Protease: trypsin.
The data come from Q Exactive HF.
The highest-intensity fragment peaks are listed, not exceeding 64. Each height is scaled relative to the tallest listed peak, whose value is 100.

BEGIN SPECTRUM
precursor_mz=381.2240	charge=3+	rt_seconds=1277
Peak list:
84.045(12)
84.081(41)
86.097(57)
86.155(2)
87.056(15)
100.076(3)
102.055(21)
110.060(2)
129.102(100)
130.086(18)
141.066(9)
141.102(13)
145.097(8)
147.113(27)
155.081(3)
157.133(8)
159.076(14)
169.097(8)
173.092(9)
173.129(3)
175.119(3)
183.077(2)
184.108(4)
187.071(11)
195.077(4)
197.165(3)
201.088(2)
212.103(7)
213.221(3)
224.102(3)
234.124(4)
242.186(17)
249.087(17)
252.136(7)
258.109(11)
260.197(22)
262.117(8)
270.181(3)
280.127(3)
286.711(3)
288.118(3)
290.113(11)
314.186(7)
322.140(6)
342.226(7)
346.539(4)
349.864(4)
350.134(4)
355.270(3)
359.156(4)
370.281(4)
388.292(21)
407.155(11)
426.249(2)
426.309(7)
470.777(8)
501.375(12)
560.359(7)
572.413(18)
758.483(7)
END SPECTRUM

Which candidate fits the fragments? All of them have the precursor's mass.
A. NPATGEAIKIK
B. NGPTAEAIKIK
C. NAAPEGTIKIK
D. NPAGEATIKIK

Pick A, NPATGEAIKIK.

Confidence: 0.99
Marked peaks: 147.11 y_1, 260.20 y_2, 388.29 y_3, 501.38 y_4, 572.41 y_5, 286.71 y_5^2, 758.48 y_7, 212.10 b_2, 129.10 y_1-18, 130.09 y_1-17, 242.19 y_2-18, 370.28 y_3-18, 342.23 y_6-18^2, 195.08 b_2-17, 87.06 a_1, 184.11 a_2, 258.11 int. GEA, 288.12 int. TGE, 355.27 int. IKI, 359.16 int. ATGE, 426.31 int. AIKI, 84.05 imm. E-18, 84.08 imm. K-17, 86.10 imm. L/I, 102.06 imm. E